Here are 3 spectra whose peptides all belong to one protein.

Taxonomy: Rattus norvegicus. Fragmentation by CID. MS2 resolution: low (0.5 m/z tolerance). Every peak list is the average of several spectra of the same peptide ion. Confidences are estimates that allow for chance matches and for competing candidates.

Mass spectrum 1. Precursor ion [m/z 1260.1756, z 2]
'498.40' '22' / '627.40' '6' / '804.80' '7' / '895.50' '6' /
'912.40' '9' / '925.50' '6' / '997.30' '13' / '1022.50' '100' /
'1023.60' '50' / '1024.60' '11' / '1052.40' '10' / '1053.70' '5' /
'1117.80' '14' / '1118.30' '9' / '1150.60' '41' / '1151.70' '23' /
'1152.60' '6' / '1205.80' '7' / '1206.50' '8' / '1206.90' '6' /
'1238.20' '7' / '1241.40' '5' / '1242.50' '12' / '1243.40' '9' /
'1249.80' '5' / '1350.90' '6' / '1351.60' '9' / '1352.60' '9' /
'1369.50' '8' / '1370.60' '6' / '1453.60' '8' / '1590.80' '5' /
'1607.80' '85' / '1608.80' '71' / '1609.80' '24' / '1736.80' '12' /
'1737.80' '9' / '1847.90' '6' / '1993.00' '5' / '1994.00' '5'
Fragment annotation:
mz,ion
498.40,y4
925.50,y8
1022.50,y9
1150.60,y10
1249.80,y11
1350.90,y12
1607.80,y14
1736.80,y15
1993.00,y18
997.30,y18²⁺
1117.80,y20²⁺
912.40,b8
1369.50,b12
1590.80,y14-NH3
1847.90,y16-NH3
895.50,b8-NH3
1351.60,b12-H2O
1242.50,a11
1023.60,y9 13C
1151.70,y10 13C
1352.60,b12-H2O 13C
1370.60,b12 13C
1608.80,y14 13C
1737.80,y15 13C
Best candidate: VWLQGAQEPC[Carbamidomethyl]TVKPAQVEPLLR
Certainty: very strong

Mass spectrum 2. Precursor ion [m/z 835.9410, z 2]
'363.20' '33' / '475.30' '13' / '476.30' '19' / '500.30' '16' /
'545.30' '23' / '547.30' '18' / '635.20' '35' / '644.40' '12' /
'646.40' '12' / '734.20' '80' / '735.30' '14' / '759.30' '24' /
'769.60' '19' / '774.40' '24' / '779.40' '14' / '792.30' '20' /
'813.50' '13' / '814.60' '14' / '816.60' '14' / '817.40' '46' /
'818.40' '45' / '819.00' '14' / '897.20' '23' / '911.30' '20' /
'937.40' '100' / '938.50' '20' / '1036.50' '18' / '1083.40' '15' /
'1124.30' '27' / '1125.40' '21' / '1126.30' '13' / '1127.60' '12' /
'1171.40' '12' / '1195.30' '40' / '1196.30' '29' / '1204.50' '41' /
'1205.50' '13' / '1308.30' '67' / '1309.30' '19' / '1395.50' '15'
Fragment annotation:
mz,ion
363.20,y3
476.30,y4
547.30,y5
646.40,y6
774.40,y7
937.40,y8
1036.50,y9
1204.50,y11
635.20,b6
734.20,b7
897.20,b8
1124.30,b10
1195.30,b11
1308.30,b12
1395.50,b13
545.30,y10-H2O²⁺
735.30,b7 13C
938.50,y8 13C
1125.40,b10 13C
1196.30,b11 13C
1205.50,y11 13C
1309.30,b12 13C
Best candidate: Q[Gln->pyro-Glu]LQNPAVYQVALSEK
Certainty: very strong

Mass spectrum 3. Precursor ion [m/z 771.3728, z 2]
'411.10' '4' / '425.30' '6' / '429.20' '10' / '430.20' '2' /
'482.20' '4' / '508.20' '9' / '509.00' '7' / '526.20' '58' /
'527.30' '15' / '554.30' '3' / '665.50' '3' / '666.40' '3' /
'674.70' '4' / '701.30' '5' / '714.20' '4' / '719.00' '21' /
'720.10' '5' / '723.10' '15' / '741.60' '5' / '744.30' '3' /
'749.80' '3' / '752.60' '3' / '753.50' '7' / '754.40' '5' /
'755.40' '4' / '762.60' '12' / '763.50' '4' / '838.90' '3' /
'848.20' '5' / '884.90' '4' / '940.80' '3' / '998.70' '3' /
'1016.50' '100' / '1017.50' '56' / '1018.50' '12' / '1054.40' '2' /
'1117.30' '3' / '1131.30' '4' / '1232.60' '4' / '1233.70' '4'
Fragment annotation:
mz,ion
425.30,y3
554.30,y4
701.30,y5
1016.50,y8
1232.60,y10
723.10,y12²⁺
411.10,b4
526.20,b5
1117.30,b10
508.20,b5-H2O
762.60,parent-H2O²⁺
527.30,b5 13C
1017.50,y8 13C
1233.70,y10 13C
Best candidate: PPDTDPAFFEHLR
Certainty: very strong

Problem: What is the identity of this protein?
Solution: Nicotinate phosphoribosyltransferase (Naprt, Q6XQN1).

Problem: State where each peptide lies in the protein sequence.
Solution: PPDTDPAFFEHLR (85-97), VWLQGAQEPCTVKPAQVEPLLR (454-475), QLQNPAVYQVALSEK (510-524).

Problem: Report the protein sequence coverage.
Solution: Coverage by residue: 50 of 538 (9%).